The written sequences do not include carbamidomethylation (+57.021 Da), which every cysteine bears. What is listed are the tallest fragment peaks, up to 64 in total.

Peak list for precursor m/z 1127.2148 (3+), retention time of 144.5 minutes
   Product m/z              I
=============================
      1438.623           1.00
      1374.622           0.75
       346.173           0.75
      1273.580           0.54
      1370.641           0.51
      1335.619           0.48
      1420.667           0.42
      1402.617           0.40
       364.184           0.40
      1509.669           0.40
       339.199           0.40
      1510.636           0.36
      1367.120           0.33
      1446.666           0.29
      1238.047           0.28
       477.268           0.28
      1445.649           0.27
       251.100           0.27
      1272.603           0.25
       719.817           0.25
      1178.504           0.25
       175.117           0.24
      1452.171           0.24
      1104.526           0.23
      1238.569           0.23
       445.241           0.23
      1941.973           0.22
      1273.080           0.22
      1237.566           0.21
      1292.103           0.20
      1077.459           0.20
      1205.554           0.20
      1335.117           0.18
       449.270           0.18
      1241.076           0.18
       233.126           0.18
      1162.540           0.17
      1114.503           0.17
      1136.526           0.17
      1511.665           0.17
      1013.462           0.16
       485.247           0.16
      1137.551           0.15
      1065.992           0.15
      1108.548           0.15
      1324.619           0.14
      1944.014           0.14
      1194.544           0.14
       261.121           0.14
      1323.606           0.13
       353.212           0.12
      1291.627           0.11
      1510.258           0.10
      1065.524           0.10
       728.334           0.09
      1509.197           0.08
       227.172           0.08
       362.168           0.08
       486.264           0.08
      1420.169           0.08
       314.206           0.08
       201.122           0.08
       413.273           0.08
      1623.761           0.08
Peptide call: no reliable match
Observed mass: 3378.623 Da

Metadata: Digestion enzyme: trypsin. Data were collected on Q Exactive.